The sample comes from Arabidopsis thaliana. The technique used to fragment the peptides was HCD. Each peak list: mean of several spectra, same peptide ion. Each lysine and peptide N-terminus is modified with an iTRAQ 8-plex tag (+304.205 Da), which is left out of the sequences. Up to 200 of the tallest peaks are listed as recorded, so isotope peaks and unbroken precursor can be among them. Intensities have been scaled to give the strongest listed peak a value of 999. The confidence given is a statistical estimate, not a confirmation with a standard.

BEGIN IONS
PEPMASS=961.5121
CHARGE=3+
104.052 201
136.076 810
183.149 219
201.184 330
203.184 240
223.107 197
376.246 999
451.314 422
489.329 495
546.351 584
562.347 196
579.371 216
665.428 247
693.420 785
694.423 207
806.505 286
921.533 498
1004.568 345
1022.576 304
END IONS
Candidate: AIGFIDTMIEYSYNNGPIQK
Match probability: 90%
Monoisotopic mass: 2881.5145 Da
Share of listed intensity explained: 87%
Protein match: Enoyl-[acyl-carrier-protein] reductase [NADH], chloroplastic (MOD1, Q9SLA8)
Protein positions: 319-338
Fragment assignments:
mz,ion
451.314,y1
579.371,y2
376.246,b1
489.329,b2
546.351,b3
693.420,b4
806.505,b5
921.533,b6
1022.576,b7
562.347,y2-NH3
1004.568,b7-H2O
665.428,a4
104.052,imm M
136.076,imm Y
694.423,b4 iso1